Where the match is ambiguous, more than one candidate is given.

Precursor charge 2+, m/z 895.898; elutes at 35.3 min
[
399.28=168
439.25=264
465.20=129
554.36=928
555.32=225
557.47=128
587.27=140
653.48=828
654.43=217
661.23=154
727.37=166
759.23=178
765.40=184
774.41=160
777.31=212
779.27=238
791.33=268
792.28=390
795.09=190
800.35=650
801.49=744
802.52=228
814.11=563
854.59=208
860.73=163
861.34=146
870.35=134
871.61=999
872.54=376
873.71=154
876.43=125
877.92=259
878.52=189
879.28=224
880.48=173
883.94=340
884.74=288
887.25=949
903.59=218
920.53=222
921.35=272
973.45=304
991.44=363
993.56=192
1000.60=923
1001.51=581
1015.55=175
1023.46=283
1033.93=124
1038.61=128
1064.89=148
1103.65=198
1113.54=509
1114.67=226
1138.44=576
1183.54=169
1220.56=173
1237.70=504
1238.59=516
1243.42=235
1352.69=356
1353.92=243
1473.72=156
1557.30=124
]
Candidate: GFNDDEIEAFVDYTR (prob. 99%)
Intensity explained: 54%
Cleavages seen: 7 of 14
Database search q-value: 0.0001
Protein: GTP 3',8-cyclase (moaA, A0AAC9QUP3)
Residues: 163-177
Taxon: Eubacterium limosum
Precursor neutral mass: 1789.781 Da
Assignments: 439.25 -> y3 | 554.36 -> y4 | 555.32 -> y4 isotope | 557.47 -> y9^2+ | 653.48 -> y5 | 654.43 -> y5 isotope | 661.23 -> b6-NH3 | 774.41 -> b7-NH3 | 791.33 -> b7 | 800.35 -> y6 | 871.61 -> y7 | 872.54 -> y7 isotope | 887.25 -> precursor-H2O^2+ | 920.53 -> b8 | 973.45 -> b9-H2O | 991.44 -> b9 | 1000.60 -> y8 | 1001.51 -> y8 isotope | 1113.54 -> y9 | 1114.67 -> y9 isotope | 1138.44 -> b10 | 1220.56 -> b11-NH3 | 1237.70 -> b11 | 1352.69 -> b12

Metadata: The sample is from Eubacterium limosum. Recorded for this sample: strain: ATCC 8486; genome: CP019962.1; material: cells; treatment: gamma-butyrobetaine as growth substrate; dose: 50 mM; medium: defined anaerobic low salt medium. The peptides result from digestion with trypsin. The data come from Orbitrap Fusion. Fragment m/z values are accurate only to about 0.5.